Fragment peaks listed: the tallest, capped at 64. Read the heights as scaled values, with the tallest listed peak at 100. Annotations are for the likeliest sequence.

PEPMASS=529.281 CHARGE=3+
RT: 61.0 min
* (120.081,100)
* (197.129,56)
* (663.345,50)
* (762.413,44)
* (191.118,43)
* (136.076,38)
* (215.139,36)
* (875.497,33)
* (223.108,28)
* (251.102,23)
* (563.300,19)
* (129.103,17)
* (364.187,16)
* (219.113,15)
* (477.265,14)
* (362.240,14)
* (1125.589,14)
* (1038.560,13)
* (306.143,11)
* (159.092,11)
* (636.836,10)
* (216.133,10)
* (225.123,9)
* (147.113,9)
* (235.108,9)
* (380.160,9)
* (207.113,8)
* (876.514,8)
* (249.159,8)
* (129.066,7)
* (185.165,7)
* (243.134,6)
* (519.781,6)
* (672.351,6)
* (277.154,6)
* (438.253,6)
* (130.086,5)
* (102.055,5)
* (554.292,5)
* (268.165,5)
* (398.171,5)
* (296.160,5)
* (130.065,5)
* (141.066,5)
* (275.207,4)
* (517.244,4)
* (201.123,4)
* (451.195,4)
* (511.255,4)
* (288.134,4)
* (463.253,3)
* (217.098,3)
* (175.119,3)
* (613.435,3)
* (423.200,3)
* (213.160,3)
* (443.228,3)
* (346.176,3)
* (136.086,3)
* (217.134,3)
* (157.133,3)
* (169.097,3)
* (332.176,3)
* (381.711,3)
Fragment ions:
147.113: y(1) +K
275.207: y(2) +K
362.240: y(3) +S
477.265: y(4) +D
663.345: y(5) +W
332.176: y(5)++
762.413: y(6) +V
381.711: y(6)++
875.497: y(7) +L
438.253: y(7)++
1038.560: y(8) +Y
519.781: y(8)++
1125.589: y(9) +S
563.300: y(9)++
636.836: y(10)++ +F
672.351: y(11)++ +A
243.134: b(2) +EL
129.103: y(1)-H2O
130.086: y(1)-NH3
554.292: y(9)-H2O++
225.123: b(2)-H2O
296.160: b(3)-H2O
443.228: b(4)-H2O
102.055: a(1)
215.139: a(2)
185.165: internal LV-CO
191.118: internal AF-CO
207.113: internal FS-CO
213.160: internal LV
216.133: internal SK
217.098: internal FS-H2O
219.113: internal AF
223.108: internal SY-CO
235.108: internal FS
249.159: internal YL-CO
251.102: internal SY
277.154: internal YL
288.134: internal AFS-H2O
306.143: internal AFS
346.176: internal SYL-H2O
364.187: internal SYL
380.160: internal FSY-H2O
398.171: internal FSY
463.253: internal SYLV
511.255: internal FSYL
120.081: imm(F)
136.076: imm(Y)
159.092: imm(W)
Peptide call: ELAFSYLVWDSKK (prob. 0.99)
Mods: none
Elemental formula: C76H112N16O21
Calculated monoisotopic mass: 1584.8188 Da
Intensity explained: 86%
Cleavages seen: 11 of 12
Protein's organism: Mus musculus
Stretches of unproven order: E1-L2

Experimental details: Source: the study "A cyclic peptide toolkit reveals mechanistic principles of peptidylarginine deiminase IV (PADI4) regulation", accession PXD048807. The biological source of the sample is Mus musculus. The sample: strain: E14 mouse embryonic stem cells; material: cell lysate; genotype: stable expression of human PADI4; extract: cyclic peptide pull-down. Protease for the digest: trypsin. The spectra come from Q Exactive, and fragmentation was by HCD.